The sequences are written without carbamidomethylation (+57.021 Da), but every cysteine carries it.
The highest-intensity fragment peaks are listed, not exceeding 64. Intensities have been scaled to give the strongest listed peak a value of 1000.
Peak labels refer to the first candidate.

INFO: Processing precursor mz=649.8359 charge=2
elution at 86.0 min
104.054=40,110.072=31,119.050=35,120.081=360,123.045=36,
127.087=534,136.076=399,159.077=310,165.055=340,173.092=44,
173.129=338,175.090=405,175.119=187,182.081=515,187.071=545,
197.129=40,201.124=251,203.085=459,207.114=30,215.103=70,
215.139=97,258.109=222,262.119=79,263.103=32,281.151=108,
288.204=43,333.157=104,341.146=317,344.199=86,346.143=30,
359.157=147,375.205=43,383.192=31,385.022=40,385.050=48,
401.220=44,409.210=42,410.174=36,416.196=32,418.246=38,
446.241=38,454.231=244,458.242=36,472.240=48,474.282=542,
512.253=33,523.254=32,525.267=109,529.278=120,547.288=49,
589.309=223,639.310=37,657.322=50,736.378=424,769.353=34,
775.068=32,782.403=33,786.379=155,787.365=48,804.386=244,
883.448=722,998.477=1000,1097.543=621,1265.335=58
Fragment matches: 120.081 immonium F, 136.076 immonium Y, 159.077 a2, 182.081 y1, 187.071 b2, 258.109 b3, 281.151 y2, 333.157 ANF internal, 341.146 b4-H2O, 359.157 b4, 375.205 NFI internal, 446.241 LANF internal, 454.231 b5-H2O, 472.240 b5, 525.267 b6-H2O, 639.310 b7-H2O, 657.322 b7, 786.379 b8-H2O, 787.365 b8-NH3, 804.386 b8
Peptide call: DAATLANFITVY (confidence 0.99)
Mods: none
Elemental formula: C60H91N13O19
Calculated mass: 1297.6554 Da
Explained intensity: 35%
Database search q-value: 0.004
Neutral mass: 1297.657 Da
Order taken from the database: D1-A2, A6-N7, I9-T10

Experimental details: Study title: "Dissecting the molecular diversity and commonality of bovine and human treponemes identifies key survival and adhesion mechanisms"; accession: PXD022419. Experimental condition: organism: Treponema phagedenis; material: cell pellet. For digestion, trypsin was used. For these measurements the instrument was Q Exactive.